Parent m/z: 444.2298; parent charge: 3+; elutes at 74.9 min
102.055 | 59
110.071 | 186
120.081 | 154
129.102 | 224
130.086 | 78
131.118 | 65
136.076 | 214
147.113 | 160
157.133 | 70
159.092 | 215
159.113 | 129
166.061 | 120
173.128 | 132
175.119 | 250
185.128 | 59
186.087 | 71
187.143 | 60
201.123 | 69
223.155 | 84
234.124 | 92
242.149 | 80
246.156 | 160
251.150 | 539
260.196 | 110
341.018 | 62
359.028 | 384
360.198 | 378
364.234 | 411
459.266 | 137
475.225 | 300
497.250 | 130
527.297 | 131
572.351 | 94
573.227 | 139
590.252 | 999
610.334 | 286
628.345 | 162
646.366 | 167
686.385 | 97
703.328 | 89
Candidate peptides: {"IHLYTLN[+0.9840]DNAR": "98%"}
Calculated monoisotopic mass: 1329.6677 Da
Intensity explained: 59%
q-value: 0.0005
Organism: Mus musculus
Interpreted peaks: 110.071 [imm H], 136.076 [imm Y], 175.119 [y1], 186.087 [int NA], 223.155 [a2], 246.156 [y2], 251.150 [b2], 360.198 [y3], 364.234 [b3], 475.225 [y4], 527.297 [b4], 573.227 [y5-17], 590.252 [y5], 610.334 [b5-18], 628.345 [b5]

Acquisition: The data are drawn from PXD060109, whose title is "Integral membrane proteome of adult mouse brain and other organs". organism=Mus musculus. Digestion was done with trypsin.